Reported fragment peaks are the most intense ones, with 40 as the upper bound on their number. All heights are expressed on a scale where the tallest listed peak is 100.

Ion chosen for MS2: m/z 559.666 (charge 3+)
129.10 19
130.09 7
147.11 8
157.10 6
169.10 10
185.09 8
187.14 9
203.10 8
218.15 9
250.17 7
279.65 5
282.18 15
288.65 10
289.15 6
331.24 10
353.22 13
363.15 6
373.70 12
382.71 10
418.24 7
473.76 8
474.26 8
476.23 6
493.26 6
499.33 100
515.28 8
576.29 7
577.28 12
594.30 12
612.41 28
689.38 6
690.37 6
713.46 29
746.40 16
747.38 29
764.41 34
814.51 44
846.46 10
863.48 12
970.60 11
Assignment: QGGHLTIGVTTLPALAK (prob. 99%)
Modifications: none
Formula: C75H129N21O22
Calculated mass: 1675.9621 Da
Bonds covered: 11 of 16
Order not shown by the fragments: Q1-L5, P13-A14
Fragment matches: {"y(5)": 499.33, "y(8)": 814.51, "b(8)": 764.41, "b(8)-NH3": 747.38, "y(7)": 713.46, "y(6)": 612.41, "y(1)-H2O": 129.10, "b(8)-H2O": 746.40, "int LPA": 282.18, "int PALA": 353.22, "b(6)": 594.30, "b(9)": 863.48, "b(8)-H2O++": 373.70, "b(6)-NH3": 577.28, "y(10)": 970.60, "b(8)++": 382.71, "int PA": 169.10, "y(3)": 331.24, "b(6)-H2O++": 288.65, "b(9)-NH3": 846.46, "y(2)": 218.15, "b(10)-H2O++": 473.76, "b(10)-NH3++": 474.26, "int TT": 203.10, "y(1)": 147.11, "int TT-H2O": 185.09, "b(6)-H2O": 576.29, "y(5)++": 250.17, "y(1)-NH3": 130.09, "b(6)-NH3++": 289.15, "b(7)-NH3": 690.37, "b(7)-H2O": 689.38, "b(5)-NH3": 476.23, "b(4)-NH3": 363.15, "b(5)": 493.26, "int GV": 157.10}

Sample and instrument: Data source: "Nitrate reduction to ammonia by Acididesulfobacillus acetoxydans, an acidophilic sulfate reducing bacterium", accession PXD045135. The analysed material came from Acididesulfobacillus acetoxydans. The proteins were cleaved with trypsin. Fragmentation: HCD; instrument: Orbitrap Exploris 480.